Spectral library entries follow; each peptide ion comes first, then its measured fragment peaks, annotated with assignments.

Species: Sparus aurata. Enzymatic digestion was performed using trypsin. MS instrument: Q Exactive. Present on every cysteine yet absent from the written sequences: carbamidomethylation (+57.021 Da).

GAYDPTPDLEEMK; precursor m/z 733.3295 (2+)
101.07 12% a2
107.02 5%
107.17 5%
110.56 6%
120.08 43%
129.07 17% b2
129.10 9% y1-H2O
130.09 8% y1-NH3
136.08 100% imm(Y)
144.41 8%
147.11 10% y1
158.09 8%
162.97 5%
171.11 14% internal-PT-CO
186.09 14%
199.11 5% internal-PT
213.09 7% internal-DP
219.15 37%
228.93 5%
229.43 5%
244.09 6%
247.14 16%
258.14 10%
262.07 6%
262.12 11%
279.10 47% internal-YD
292.13 11% b3
312.12 5%
314.13 7% internal-DPT
329.14 7%
361.19 7%
364.18 5%
407.15 6% b4
407.19 6% y3
431.20 6% y7++
455.21 9% internal-PDLE
475.23 6%
489.86 5%
491.22 8%
495.91 5%
535.28 6%
562.26 6%
564.28 7%
606.32 9%
647.66 5%
649.32 10% y5
667.30 7%
686.30 6%
764.34 7% y6
821.37 6%
861.40 53% y7
954.41 6%
962.44 7% y8
972.43 10%
1033.46 6%
1059.50 47% y9
1105.08 7%
1195.21 5%
1273.22 6%
1323.37 6%
1330.75 5%
Probability correct: 99%